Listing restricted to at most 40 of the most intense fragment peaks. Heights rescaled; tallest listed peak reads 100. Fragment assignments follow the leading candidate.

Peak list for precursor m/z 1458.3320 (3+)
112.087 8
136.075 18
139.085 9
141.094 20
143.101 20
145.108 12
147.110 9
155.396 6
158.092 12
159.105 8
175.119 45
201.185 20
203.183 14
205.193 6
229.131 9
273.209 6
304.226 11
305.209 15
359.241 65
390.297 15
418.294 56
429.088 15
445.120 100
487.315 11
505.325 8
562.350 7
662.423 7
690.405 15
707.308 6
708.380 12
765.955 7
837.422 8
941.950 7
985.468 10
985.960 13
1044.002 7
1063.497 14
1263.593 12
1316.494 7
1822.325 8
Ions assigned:
- 112.09: R-NH3 immonium
- 136.08: Y immonium
- 158.09: y1-NH3
- 175.12: y1
- 229.13: y2-NH3
- 305.21: cleaved tag
- 359.24: y3
- 390.30: a1
- 418.29: b1
- 487.32: b2-H2O
- 505.33: b2
- 562.35: b3
- 690.41: b4
- 708.38: y6
- 837.42: b5
- 941.95: y16++
- 985.47: y17++
- 985.96: y17++ isotope
- 1063.50: y9
- 1263.59: y11
Candidate: (+304.21)-LSGQM(+15.99)FSTGSGNTYAYGVM(+15.99)DSGYRQDLSPEEAYDLAR
ID confidence: 90%
Precursor mass error: -2.3 ppm
Intensity explained: 55%
Cleavages seen: 12 of 36
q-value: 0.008
From protein: Proteasome subunit beta type-8 (Psmb8, P28064)
Protein positions: 193-229
Residues the ladder does not order: F6-D20, G22-D26, L27-S28, P29-E31, A32-D34, L35-A36

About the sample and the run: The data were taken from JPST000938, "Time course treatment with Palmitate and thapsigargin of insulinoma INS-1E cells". This sample is of Rattus rattus origin. Recorded for this sample: material: INS-1E insulinoma cells; strain: INS-1E. Cleavage enzyme: trypsin. Acquisition details: instrument LTQ Orbitrap Velos, fragmentation HCD.